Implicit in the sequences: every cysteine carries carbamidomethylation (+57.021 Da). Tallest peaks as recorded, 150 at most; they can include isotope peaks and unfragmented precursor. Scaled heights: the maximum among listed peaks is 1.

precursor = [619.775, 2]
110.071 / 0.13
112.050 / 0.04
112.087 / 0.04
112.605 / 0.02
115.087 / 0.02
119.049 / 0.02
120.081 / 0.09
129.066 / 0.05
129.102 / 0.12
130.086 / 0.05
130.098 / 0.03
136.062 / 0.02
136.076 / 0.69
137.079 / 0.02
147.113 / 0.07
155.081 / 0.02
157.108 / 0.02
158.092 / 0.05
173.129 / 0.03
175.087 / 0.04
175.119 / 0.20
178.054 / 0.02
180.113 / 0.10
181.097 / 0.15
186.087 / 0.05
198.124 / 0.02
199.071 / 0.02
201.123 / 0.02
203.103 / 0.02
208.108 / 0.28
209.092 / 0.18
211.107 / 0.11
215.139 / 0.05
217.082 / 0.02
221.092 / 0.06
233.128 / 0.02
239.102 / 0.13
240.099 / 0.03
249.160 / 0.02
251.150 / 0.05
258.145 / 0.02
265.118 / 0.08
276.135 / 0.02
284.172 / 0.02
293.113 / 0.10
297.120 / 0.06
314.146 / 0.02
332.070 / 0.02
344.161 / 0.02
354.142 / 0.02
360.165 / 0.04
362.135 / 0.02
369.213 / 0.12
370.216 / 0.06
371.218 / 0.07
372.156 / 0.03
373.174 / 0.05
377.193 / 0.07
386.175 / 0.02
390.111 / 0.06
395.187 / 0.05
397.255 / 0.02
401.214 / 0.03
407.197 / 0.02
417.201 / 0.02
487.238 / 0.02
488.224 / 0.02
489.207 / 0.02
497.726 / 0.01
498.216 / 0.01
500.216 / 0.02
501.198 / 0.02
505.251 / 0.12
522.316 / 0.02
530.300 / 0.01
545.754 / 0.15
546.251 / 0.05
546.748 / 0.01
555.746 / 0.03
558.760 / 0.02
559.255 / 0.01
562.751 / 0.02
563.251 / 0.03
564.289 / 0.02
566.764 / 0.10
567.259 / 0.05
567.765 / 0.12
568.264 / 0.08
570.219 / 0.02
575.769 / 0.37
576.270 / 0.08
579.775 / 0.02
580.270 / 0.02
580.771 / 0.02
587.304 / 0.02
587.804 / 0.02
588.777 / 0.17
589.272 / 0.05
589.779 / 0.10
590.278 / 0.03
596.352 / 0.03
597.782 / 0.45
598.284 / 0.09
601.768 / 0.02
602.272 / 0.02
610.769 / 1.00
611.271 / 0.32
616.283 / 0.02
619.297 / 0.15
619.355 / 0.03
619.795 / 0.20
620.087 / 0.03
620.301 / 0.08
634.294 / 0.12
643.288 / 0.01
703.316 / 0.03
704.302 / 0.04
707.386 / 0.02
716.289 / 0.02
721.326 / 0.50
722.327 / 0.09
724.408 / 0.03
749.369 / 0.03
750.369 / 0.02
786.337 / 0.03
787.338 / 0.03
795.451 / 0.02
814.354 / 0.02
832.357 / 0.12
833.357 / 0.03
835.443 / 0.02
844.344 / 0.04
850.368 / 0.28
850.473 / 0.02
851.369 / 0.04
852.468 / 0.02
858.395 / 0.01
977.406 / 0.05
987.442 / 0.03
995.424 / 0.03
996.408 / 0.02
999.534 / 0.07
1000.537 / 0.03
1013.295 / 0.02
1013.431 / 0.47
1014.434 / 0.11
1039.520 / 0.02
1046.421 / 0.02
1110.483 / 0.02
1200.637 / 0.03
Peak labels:
mz,ion
610.77,precursor-H2O++
136.08,Y immonium
721.33,y5
1013.43,y7
611.27,precursor-H2O++ iso1
850.37,y6
208.11,b2-H2O
175.12,y1
209.09,b2-NH3
634.29,y4
505.25,y3
832.36,y6-H2O
1014.43,y7 iso1
293.11,int. YE
722.33,y5 iso1
265.12,int. YE-CO
377.19,y2
158.09,y1-NH3
851.37,y6 iso1
844.34,b7-H2O
360.17,y2-NH3
704.30,y5-NH3
112.09,R-NH3 immonium
372.16,b3-NH3
995.42,y7-H2O
555.75,y8++
703.32,y5-H2O
833.36,y6-H2O iso1
500.22,b4-H2O
1110.48,y8
487.24,y3-H2O
488.22,y3-NH3
716.29,b6-H2O
1046.42,b8-H2O
996.41,y7-NH3
157.11,y1-H2O
616.28,y4-H2O
199.07,int. ES-H2O
137.08,Y immonium iso1
217.08,int. ES
501.20,b4-NH3
198.12,a2
498.22,y7-H2O++
Match: QPYESEQW(+15.99)R (prob. 0.90)
Mods: oxidation on W8; Calculated monoisotopic mass: 1237.5364 Da; Bonds covered: 8 of 8; Precursor neutral mass: 1237.535 Da; Order taken from the database: none

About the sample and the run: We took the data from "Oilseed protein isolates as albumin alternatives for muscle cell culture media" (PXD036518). Sample details: organism: Brassica napus; material: rapeseed protein isolate; extract: alkaline extraction, acid precipitation, soluble at pH 7.2, ultrafiltration 3 kDa. Digestion enzyme: trypsin. Acquisition details: instrument Orbitrap Exploris 480, fragmentation HCD.